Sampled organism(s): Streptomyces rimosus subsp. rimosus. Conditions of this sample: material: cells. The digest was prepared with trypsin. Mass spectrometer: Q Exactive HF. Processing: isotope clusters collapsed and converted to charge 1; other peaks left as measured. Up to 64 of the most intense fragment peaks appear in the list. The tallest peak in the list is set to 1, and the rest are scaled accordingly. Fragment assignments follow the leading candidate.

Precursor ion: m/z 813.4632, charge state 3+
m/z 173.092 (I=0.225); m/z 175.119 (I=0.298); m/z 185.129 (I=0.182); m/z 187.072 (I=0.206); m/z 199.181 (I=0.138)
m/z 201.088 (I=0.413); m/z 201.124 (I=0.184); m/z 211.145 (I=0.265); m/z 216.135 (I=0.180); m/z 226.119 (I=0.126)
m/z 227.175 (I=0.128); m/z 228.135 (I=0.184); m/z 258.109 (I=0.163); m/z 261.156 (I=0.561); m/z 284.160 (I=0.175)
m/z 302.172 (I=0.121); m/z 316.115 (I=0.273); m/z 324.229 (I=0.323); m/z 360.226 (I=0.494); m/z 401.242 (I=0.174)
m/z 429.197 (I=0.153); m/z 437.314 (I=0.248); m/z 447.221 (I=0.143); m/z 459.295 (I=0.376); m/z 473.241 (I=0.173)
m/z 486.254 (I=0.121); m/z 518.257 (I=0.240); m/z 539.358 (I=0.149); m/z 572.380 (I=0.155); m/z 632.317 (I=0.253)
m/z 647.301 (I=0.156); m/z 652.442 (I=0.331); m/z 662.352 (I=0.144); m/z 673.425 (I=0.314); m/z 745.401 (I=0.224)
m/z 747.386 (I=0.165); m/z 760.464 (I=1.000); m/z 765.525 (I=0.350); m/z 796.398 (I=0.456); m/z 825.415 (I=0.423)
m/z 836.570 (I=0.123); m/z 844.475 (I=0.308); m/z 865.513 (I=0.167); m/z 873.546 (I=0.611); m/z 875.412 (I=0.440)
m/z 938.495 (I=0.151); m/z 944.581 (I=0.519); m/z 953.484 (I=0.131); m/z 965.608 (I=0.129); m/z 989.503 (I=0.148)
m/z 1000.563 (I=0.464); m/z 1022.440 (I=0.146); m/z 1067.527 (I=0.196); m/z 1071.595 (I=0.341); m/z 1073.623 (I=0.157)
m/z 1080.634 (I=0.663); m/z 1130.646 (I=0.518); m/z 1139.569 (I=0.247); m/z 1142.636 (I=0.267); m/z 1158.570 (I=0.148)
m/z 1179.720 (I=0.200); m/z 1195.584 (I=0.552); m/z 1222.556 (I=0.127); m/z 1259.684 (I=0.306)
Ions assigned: 261.156 = y2 +NK | 360.226 = y3 +V | 459.295 = y4 +V | 572.380 = y5 +L | 673.425 = y6 +T | 760.464 = y7 +S | 873.546 = y8 +L | 944.581 = y9 +A | 1073.623 = y10 +E | 1130.646 = y11 +G | 1259.684 = y12 +E | 216.135 = b2 +SK | 539.358 = b5 +PLL | 652.442 = b6 +I | 765.525 = b7 +I | 836.570 = b8 +A | 965.608 = b9 +E | 1080.634 = b10 +D | 173.092 = internal-AE-CO | 185.129 = internal-IA | 187.072 = internal-EG | 199.181 = internal-LL-CO | 201.088 = internal-AE | 201.124 = internal-LS | 211.145 = internal-PL | 227.175 = internal-LL | 258.109 = internal-GEA | 284.160 = internal-LST-H2O | 302.172 = internal-LST | 316.115 = internal-AED | 324.229 = internal-PLL | 401.242 = internal-STLV | 429.197 = internal-IAED | 437.314 = internal-PLLI
Candidate sequences:
1. SKPLLIIAEDVEGEALSTLVVNK	0.99
Modified residues: none
Molecular formula: C109H188N26O36
Calculated monoisotopic mass: 2437.3680 Da
Error: -0.1 ppm
Share of listed intensity explained: 59%
Cleavages seen: 18 of 22
Protein match: Chaperonin GroEL (groL2, A0ABY3Z609)
Measured neutral mass: 2437.368 Da
Order taken from the database: S1-K2, P3-L5, N22-K23